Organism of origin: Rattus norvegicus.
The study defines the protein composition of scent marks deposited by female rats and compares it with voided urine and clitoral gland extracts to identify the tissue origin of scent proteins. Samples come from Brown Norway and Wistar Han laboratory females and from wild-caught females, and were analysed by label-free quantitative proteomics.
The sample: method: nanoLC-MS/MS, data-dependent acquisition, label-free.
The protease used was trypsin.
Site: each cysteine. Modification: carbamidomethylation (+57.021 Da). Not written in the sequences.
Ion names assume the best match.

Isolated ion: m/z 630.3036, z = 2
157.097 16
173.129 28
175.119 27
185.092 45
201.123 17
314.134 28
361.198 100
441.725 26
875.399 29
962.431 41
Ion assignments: 361.198 y2, 185.092 int(SP), 962.431 y8, 875.399 y7, 173.129 a2, 314.134 int(PSE), 175.119 y1, 201.123 b2, 157.097 int(SP-CO)
Proposed sequence: ISPSEVNGDWR
Chance of being right: 0.99
Formula: C54H82N16O19
Bonds covered: 5 of 10
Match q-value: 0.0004
Species: Rattus norvegicus
Measured neutral mass: 1258.593 Da
Cleavage: one end was not made by the enzyme
Order not fixed by the main ion series: I1-S2, E5-D9